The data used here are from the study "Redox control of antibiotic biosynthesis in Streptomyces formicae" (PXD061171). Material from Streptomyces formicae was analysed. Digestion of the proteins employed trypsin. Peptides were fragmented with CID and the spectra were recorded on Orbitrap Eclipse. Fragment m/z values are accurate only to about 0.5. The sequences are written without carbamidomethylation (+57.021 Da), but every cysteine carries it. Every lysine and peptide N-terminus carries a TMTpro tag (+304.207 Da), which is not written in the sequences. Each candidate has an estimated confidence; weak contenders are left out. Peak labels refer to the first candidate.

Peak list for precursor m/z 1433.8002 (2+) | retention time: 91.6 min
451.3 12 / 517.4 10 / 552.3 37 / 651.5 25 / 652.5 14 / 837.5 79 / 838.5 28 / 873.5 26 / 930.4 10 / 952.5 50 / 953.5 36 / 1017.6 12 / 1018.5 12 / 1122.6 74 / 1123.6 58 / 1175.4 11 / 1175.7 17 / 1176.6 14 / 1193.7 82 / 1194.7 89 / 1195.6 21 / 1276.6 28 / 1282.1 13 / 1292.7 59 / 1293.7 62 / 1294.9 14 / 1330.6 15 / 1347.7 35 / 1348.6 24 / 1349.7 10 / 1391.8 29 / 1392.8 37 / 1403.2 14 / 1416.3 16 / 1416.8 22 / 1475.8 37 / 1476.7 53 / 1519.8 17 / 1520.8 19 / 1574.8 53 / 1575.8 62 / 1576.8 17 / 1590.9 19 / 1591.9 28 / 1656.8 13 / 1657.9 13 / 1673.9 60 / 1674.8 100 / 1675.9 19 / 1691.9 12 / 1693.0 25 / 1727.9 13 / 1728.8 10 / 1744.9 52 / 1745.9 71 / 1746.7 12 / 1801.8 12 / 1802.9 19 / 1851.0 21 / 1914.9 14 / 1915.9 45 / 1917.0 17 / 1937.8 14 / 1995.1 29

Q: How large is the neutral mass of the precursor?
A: Taking the proton mass 1.00728 off the m/z and then multiplying by 2 gives 2865.586 Da.

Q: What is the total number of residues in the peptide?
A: A total of 22 residues.

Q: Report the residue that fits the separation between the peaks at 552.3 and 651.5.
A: A residue mass of 99.1, that of valine (V), matches the observed gap of 99.2.

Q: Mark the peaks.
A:
451.3  y1
517.4  b2
552.3  y2
651.5  y3
652.5  y3 isotope
837.5  y4
838.5  y4 isotope
873.5  b5
930.4  b6
952.5  y5
953.5  y5 isotope
1017.6  b7
1122.6  y7
1123.6  y7 isotope
1175.7  b9 or y8-H2O
1193.7  y8
1276.6  b10
1292.7  y9
1330.6  b11-NH3
1347.7  b11
1348.6  b11 isotope
1391.8  y10
1475.8  b12
1519.8  y11
1520.8  y11 isotope
1574.8  b13
1575.8  b13 isotope
1590.9  y12
1656.8  b14-NH3
1657.9  b14-NH3 isotope
1673.9  b14
1691.9  y13
1727.9  b15-NH3
1728.8  b15-NH3 isotope
1744.9  b15
1914.9  b17

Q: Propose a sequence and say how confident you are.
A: VLNNQGSGTTAQVVAGIDWVTK 0.99